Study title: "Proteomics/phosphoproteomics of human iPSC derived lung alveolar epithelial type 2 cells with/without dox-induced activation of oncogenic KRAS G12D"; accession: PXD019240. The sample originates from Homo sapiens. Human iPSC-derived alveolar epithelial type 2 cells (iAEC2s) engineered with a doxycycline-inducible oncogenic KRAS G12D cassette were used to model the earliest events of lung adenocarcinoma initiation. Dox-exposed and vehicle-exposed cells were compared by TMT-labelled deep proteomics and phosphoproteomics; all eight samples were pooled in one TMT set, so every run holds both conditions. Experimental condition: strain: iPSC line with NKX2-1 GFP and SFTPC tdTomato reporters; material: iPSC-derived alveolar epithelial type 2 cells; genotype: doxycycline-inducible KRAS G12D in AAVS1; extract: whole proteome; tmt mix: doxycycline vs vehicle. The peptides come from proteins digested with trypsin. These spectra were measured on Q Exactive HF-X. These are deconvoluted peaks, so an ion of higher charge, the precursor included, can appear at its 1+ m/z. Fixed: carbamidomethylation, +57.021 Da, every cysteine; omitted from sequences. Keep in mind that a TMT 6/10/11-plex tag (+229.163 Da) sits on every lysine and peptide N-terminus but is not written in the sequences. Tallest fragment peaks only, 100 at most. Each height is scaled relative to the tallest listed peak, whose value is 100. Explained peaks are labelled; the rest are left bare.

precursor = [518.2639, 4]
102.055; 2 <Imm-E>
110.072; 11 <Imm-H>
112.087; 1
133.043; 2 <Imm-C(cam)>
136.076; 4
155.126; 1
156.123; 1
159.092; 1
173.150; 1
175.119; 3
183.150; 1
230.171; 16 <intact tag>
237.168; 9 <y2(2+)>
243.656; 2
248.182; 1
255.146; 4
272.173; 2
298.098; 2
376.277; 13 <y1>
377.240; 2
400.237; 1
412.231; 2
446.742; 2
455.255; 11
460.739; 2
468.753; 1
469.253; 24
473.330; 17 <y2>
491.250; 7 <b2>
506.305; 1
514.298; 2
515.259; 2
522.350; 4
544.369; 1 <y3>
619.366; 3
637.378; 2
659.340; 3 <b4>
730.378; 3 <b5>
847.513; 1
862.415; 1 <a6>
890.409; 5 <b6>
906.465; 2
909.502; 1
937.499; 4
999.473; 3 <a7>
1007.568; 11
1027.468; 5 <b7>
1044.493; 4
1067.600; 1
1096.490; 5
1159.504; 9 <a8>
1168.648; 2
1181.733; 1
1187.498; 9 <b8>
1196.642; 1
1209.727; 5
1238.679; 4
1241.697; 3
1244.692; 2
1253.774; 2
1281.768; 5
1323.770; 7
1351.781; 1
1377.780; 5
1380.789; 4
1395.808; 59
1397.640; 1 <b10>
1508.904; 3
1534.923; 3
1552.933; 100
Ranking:
* TCPAACHCPLEAPK | firm, 99%
Mods: only the fixed ones
Molecular formula: C82[13C]8H146N22[15N]2O25S3
Monoisotopic mass: 2069.0262 Da
Precursor mass error: +0.1 ppm
Explained intensity: 27%
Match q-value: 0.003
Organism: Homo sapiens
Residues whose order the peaks leave open: T1-C2, P3-A4, P9-L10